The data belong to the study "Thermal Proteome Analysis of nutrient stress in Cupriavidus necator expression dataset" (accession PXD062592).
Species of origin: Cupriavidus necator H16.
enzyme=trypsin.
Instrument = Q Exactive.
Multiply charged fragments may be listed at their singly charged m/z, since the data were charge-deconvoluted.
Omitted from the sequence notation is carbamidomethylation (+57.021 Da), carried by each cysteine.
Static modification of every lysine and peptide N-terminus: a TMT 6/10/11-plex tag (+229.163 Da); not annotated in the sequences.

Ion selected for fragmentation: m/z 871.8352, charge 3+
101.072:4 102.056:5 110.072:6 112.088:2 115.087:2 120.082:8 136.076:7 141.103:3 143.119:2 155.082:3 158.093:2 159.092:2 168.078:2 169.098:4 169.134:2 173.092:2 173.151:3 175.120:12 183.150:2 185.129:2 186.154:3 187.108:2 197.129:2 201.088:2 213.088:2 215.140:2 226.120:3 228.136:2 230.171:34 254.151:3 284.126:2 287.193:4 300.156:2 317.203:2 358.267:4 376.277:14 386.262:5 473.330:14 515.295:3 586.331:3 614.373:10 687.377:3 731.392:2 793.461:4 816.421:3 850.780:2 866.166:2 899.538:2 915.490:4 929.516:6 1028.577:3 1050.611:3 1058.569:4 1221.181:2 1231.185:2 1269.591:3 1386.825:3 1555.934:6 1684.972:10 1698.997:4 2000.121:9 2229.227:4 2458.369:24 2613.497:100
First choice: GVIDVTDEGLKLVETAPGVSR
Assignment confidence: 99%
Theoretical neutral mass: 2612.4791 Da
Intensity explained: 63%
Cleavages seen: 12 of 20
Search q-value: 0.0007
From protein: CoA transferase subunit B (H16_A1332, Q0KBZ9)
Position in protein: 180-200
Species: Cupriavidus necator
Precursor neutral mass: 2612.484 Da
Specificity: one end was not made by the enzyme
Residues the ladder does not order: I3-D4, V5-D7, G9-K11, P17-S20
Peak assignments:
102.056 immonium E
112.088 immonium R-NH3
158.093 y1-NH3
175.120 y1
226.120 int APG
230.171 cleaved tag
254.151 int PGV
287.193 b1
300.156 int EGL
358.267 a2
386.262 b2
515.295 y5
586.331 y6
614.373 b4
687.377 y7
793.461 b11²⁺
816.421 y8
866.166 p-NH3³⁺
899.538 b13²⁺
915.490 y9
929.516 b7
1028.577 y10
1058.569 b8
1555.934 y13
1684.972 y14
1698.997 b12
2000.121 y17
2613.497 p